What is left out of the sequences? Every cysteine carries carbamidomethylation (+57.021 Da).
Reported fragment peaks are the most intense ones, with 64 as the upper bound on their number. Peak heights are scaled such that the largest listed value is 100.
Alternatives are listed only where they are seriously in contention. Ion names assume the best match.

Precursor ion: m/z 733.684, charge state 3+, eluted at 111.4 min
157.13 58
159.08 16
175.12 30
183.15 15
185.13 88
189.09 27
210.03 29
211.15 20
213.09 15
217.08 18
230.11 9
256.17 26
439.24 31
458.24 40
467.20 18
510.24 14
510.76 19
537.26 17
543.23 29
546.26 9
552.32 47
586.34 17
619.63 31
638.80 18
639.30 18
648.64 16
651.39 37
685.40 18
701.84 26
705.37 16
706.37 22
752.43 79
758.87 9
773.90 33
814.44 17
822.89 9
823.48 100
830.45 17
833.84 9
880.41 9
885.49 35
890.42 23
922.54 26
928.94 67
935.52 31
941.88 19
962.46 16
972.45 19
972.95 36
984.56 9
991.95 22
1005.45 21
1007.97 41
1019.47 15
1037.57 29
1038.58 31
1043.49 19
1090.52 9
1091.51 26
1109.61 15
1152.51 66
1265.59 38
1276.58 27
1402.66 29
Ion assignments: 175.12: y1 +R, 890.42: y8, 1005.45: y9 +D, 1152.51: y10 +F, 1265.59: y11 +I, 1402.66: y12 +H, 701.84: y12²⁺, 822.89: y14²⁺ +EL, 880.41: y15²⁺ +D, 928.94: y16²⁺ +P, 972.45: y17²⁺ +S, 648.64: y17³⁺, 1007.97: y18²⁺ +A, 1043.49: y19²⁺ +A, 185.13: b2 +LA, 256.17: b3 +A, 157.13: a2, 230.11: int AAS, 705.37: int PDELHI, 972.95: y17²⁺ M+1
Proposed sequence: LAASPDELHIFDSEGHSFAR
Match confidence: 99%
Calculated monoisotopic mass: 2198.0392 Da; Intensity explained: 37%; Backbone bonds with an ion: 12 of 19; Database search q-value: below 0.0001; Order not shown by the fragments: E7-L8, S13-A19
Probable co-eluting peptide: ANSGHPGLPMGAADVATVLYTR, charge 3, m/z 733.37; its peaks: 439.24: y3, 467.20: b5, 552.32: y4, 651.39: y5, 752.43: y6, 823.48: y7, 922.54: y8, 962.46: b10, 1019.47: b11, 1037.57: y9, 1090.52: b12, 1276.58: b14

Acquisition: The proteins had been digested by trypsin. Measured on Q Exactive.